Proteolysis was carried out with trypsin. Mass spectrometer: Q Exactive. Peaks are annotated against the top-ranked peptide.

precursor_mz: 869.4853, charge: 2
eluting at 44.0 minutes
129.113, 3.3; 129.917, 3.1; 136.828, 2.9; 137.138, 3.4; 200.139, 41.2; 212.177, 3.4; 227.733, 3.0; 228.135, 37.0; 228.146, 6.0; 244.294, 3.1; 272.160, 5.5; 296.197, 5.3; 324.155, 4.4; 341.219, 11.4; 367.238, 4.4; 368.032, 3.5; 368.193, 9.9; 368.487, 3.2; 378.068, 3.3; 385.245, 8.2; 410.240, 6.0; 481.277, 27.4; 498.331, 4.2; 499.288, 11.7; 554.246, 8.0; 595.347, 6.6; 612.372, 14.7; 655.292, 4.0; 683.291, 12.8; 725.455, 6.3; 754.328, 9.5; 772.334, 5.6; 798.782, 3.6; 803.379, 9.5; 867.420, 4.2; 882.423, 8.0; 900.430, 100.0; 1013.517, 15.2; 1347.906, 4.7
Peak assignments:
| m/z | ion |
|---|---|
| 803.379 | y7 |
| 900.430 | y8 +P |
| 1013.517 | y9 +L |
| 228.135 | b2 +[+57.0215]-GI |
| 341.219 | b3 +I |
| 499.288 | b5 +SA |
| 612.372 | b6 +L |
| 725.455 | b7 +L |
| 882.423 | y8-H2O |
| 410.240 | b4-H2O |
| 481.277 | b5-H2O |
| 200.139 | a2 |
| 272.160 | ISA internal |
| 324.155 | PPE internal |
| 385.245 | IISA internal |
| 554.246 | PPETE internal |
| 683.291 | PPETEE internal |
Suggested sequence: [+57.0215]-GIISALLLPPETEEAK (0.40)